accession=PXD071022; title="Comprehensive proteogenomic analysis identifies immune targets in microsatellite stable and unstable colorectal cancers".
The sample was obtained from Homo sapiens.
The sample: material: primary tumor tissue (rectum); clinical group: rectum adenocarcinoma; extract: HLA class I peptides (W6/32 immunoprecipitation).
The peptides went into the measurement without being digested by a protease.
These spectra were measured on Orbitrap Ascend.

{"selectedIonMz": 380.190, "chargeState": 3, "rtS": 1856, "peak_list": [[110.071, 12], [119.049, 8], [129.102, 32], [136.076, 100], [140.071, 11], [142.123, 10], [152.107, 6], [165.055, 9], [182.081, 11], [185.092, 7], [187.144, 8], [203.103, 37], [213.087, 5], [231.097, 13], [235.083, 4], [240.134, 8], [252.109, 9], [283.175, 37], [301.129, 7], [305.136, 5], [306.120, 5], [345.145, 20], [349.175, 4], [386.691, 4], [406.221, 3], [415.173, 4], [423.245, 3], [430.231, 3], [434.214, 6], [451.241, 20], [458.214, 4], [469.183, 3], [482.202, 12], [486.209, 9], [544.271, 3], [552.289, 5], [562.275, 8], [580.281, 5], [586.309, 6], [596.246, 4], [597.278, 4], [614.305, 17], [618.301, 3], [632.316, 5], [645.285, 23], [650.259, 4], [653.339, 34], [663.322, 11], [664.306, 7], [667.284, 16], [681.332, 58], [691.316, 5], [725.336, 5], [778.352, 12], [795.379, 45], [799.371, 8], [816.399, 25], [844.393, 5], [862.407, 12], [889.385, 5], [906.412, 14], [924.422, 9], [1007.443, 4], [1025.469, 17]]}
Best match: LTEKANHYY (0.99)
Formula: C52H75N13O16; Cleavages seen: 8 of 8; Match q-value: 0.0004; Protein match: Integrator complex subunit 11 (INTS11, Q5TA45); Protein's organism: Homo sapiens; Observed mass: 1137.548 Da
Fragment matches: imm Y (136.076), y6 (795.379), y2 (345.145), internal-KANH (451.241), y8 (1025.469), y5 (667.284), y7-18 (906.412), y3 (482.202), imm H (110.071), y6-17 (778.352), y1 (182.081), y7 (924.422), internal-ANHY (486.209), a2 (187.144), y5-17 (650.259), y4 (596.246), internal-NHY (415.173), internal-TEKA (430.231)